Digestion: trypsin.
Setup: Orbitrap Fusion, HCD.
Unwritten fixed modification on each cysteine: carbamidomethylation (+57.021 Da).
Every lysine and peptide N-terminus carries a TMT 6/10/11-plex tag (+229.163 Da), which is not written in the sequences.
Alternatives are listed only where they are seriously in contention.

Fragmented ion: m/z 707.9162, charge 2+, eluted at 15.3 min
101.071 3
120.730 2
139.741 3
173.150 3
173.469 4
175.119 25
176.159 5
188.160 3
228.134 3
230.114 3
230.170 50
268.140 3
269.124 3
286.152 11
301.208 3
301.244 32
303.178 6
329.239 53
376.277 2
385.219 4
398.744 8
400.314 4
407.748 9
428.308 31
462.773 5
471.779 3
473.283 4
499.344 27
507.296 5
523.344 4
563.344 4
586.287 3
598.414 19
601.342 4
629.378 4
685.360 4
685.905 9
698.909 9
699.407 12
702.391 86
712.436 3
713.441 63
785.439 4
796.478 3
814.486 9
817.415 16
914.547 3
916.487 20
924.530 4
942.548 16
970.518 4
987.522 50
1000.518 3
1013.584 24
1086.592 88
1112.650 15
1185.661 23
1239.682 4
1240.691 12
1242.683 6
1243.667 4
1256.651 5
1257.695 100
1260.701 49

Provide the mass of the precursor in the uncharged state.
It comes to 1413.818 Da, via (m/z − 1.00728) × 2.

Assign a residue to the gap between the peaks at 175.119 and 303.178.
Gap of 128.059 observed, consistent with residue mass 128.059 for glutamine (Q).

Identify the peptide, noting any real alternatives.
VVAVDTQAVQR, probability 99%

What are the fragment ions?
y1 = 175.119, y2 = 303.178, y4 = 473.283, y5 = 601.342, y6 = 702.391, y7 = 817.415, y8 = 916.487, y9 = 987.522, y10 = 1086.592, b1 = 329.239, b2 = 428.308, b3 = 499.344, b4 = 598.414, b5 = 713.441, b6 = 814.486, b7 = 942.548, b8 = 1013.584, b9 = 1112.650, y2-NH3 = 286.152, y3-NH3 = 385.219, y6-NH3 = 685.360, b6-H2O = 796.478, b7-H2O = 924.530, a1 = 301.244, a2 = 400.314, a7 = 914.547, parent-H2O²⁺ = 698.909, parent-NH3²⁺ = 699.407, VQ internal = 228.134, TQ internal = 230.114, Imm-Q = 101.071, whole tag = 230.170

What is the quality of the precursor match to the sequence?
Expected m/z 707.9144; deviation +2.5 ppm.

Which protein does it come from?
AP-1 complex subunit gamma (CHLRE_16g676650v5, A0A2K3CVC5), residues 334 to 344.